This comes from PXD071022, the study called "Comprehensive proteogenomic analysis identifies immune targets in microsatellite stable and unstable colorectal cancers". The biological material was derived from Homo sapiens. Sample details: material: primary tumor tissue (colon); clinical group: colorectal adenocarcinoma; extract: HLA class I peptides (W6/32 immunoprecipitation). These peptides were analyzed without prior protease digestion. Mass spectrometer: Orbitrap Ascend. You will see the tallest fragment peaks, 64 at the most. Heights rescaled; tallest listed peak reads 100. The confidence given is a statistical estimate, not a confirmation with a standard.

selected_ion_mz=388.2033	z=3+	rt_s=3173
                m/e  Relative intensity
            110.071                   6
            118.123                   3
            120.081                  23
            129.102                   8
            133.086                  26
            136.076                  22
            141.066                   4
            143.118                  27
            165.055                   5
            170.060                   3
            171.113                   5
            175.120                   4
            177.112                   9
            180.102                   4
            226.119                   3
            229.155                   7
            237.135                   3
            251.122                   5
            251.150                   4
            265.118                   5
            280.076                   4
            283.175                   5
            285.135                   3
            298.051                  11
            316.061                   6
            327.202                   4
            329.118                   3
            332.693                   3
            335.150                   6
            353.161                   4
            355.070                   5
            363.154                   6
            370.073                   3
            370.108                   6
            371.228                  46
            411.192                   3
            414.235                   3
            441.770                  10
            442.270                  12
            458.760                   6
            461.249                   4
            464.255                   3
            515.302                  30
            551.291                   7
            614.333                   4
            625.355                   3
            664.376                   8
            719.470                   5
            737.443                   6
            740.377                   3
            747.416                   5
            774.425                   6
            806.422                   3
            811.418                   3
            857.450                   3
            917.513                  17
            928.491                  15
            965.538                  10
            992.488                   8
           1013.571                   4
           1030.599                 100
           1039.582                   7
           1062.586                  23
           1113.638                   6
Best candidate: AVADKVHLM(ox)Y (fairly confident)
Monoisotopic mass: 1161.5852 Da | Intensity explained: 17% | Bond coverage: 3 of 9 | Source protein: E3 ubiquitin/ISG15 ligase TRIM25 (TRIM25, Q14258) | Taxon: Homo sapiens | Precursor neutral mass: 1161.588 Da | Order not shown by the fragments: A1-V2, A3-D4, K5-L8, M9-Y10
Assigned peaks: immonium H at 110.071 | immonium Y at 136.076 | a2 at 143.118 | b2 at 171.113 | y2-CH4SO at 265.118 | y2 at 329.118 | y5-CH4SO at 614.333 | y6 at 806.422 | y7-CH4SO at 857.450 | y8-CH4SO at 928.491 | y8 at 992.488